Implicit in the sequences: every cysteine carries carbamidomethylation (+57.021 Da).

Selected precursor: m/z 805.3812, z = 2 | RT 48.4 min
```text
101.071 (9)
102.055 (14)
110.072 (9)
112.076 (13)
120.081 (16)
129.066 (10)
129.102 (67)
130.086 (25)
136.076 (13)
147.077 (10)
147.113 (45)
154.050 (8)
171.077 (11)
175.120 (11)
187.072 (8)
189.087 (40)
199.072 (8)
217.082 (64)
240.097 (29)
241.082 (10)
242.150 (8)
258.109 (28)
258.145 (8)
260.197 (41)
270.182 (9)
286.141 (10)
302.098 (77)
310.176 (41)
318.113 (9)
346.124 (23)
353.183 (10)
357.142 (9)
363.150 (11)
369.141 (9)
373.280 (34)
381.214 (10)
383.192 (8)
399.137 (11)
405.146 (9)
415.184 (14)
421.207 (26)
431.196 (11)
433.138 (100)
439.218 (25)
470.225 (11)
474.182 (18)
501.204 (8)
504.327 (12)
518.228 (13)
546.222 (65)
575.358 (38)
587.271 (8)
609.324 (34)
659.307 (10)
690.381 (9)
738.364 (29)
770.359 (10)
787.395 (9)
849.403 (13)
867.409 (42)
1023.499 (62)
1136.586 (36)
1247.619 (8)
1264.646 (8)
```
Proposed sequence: SEEQLK[+27.9949]EEGIEYK
Estimated confidence: 90%
Theoretical neutral mass: 1608.7519 Da
Matched intensity: 55%
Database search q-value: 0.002
Protein match: Dihydrolipoyl dehydrogenase, mitochondrial (DLD, P09622)
Residues whose order the peaks leave open: S1-E2, G9-I10
Peak annotations:
ion	m/z
y1-H2O	129.102
b2	217.082
y8	1023.499
y1	147.113
y7	867.409
y2	310.176
a2	189.087
y9	1136.586
y5	609.324
int. EQ-H2O	240.097
y6	738.364
int. EQ	258.109
y3-H2O	421.207
y1-NH3	130.086
y3	439.218
b3	346.124
b4	474.182
Imm-E	102.055
int. K[+27.9949]EE	415.184
y7-H2O	849.403
Imm-Y	136.076
int. K[+27.9949]E	286.141
Imm-Q	101.071
int. LK[+27.9949]	270.182
b5	587.271
int. K[+27.9949]E-CO	258.145
y10	1264.646
y10-NH3	1247.619
b2-H2O	199.072
int. QL	242.150
int. EG	187.072

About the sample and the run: Organism of origin: Homo sapiens. Conditions of this sample: strain: VCaP; material: prostate cancer cell line. The proteins underwent trypsin digestion. Instrument: Q Exactive Plus, HCD.